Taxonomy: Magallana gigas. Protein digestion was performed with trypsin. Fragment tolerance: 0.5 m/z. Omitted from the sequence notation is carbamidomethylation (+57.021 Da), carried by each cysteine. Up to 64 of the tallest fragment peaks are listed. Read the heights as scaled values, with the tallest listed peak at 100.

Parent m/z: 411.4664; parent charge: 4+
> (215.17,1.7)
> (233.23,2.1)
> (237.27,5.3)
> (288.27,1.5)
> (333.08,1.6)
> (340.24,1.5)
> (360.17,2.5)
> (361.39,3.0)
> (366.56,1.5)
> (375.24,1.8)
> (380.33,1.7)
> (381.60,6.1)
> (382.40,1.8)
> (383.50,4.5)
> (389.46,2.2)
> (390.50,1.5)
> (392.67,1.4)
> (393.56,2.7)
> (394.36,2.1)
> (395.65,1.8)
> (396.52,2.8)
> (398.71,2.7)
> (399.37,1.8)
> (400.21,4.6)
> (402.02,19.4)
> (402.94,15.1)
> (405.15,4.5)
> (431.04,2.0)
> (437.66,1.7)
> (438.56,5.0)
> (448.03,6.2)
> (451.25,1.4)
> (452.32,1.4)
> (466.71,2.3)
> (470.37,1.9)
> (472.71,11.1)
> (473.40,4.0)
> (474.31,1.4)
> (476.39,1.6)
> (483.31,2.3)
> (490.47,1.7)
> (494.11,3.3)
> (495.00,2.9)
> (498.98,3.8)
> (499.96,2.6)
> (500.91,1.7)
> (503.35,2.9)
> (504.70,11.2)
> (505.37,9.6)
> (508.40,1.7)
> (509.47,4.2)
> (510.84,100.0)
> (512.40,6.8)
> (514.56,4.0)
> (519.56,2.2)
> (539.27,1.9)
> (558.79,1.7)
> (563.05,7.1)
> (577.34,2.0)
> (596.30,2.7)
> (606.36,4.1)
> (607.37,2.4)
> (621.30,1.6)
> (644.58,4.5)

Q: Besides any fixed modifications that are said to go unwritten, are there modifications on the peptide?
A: No modification to report.

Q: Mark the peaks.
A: 360.17 (y3), 473.40 (y4), 472.71 (y11^3), 510.84 (y12^3), 504.70 (y12-H2O^3), 474.31 (y4 13C)

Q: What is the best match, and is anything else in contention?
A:
- INKYTEEYELGRK, confident, 99%